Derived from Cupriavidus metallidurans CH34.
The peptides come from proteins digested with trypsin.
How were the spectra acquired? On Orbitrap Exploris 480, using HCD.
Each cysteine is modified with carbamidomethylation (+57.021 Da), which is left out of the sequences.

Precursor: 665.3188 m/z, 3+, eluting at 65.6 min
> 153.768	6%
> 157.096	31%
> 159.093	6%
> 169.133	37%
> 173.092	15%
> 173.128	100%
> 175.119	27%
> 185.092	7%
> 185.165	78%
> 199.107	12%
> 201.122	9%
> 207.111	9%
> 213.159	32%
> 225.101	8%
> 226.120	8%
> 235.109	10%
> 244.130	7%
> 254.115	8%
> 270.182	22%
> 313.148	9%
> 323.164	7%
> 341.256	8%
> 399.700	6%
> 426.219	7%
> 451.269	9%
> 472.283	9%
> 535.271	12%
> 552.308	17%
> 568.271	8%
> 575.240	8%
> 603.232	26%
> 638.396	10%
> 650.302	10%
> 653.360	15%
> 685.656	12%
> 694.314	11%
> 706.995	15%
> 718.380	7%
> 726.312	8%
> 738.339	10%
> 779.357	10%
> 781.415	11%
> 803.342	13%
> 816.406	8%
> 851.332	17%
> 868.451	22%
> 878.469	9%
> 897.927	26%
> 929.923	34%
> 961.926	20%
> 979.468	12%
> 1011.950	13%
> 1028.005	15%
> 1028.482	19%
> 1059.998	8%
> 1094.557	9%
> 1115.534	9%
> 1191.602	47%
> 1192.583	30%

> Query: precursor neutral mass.
Evaluating 3 × (m/z − 1.00728) gives 1992.935 Da.

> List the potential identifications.
SICFSHAPPESQTTYLR (0.99)

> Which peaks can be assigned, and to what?
173.128 is a2; 175.119 is y1; 201.122 is b2; 426.219 is y7-NH3^2; 451.269 is y3; 552.308 is y4; 653.360 is y5; 781.415 is y6; 803.342 is b7; 868.451 is y7; 979.468 is y8-H2O; 1094.557 is y9; 1191.602 is y10

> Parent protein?
Transcriptional regulator, AraC family (Rmet_1732, Q1LML5), residues 163 to 179.

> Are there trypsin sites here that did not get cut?
Missed sites: 0.

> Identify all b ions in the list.
b2 and b7.

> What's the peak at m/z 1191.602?
The peak at m/z 1191.602 belongs to y10, i.e. the last 10 residues (PPESQTTYLR), charge 1+.